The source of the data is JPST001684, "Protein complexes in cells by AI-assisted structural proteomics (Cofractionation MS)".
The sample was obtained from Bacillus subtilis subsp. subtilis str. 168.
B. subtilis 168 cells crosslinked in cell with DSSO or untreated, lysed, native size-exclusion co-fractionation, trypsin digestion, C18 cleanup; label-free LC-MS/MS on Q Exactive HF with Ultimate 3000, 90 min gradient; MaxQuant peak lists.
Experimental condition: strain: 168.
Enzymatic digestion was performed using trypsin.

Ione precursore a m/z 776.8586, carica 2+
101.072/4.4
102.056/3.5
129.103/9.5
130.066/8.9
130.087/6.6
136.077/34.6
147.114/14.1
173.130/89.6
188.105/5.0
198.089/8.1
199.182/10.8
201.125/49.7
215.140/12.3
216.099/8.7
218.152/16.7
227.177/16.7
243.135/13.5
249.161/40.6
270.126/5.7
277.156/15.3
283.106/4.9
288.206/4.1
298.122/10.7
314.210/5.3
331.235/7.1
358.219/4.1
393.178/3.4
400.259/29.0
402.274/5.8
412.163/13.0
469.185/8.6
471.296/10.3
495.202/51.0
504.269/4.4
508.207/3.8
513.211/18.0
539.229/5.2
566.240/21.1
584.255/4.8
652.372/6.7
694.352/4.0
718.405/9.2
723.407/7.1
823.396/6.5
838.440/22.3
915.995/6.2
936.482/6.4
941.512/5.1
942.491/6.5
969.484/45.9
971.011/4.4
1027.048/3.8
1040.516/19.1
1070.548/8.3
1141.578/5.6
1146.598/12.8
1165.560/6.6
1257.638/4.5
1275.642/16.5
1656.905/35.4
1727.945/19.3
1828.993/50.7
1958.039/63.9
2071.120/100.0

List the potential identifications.
[-17.0265]-QWNTAMDASYAIAK
Confidence: 0.99

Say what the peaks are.
101.07,imm Q
129.10,y1-H2O
130.09,y1-NH3
136.08,imm Y
147.11,y1
201.13,y2-NH3
218.15,y2
270.13,a2
298.12,b2
314.21,y3-NH3
331.24,y3
393.18,internal-ASYA
402.27,y4
412.16,b3
495.20,b4-H2O
513.21,b4
566.24,b5-H2O
584.26,b5
652.37,y6
723.41,y7
838.44,y8
969.48,y9
1040.52,y10
1141.58,y11

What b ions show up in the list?
b2, b3, b4 and b5.

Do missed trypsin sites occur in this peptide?
No missed sites.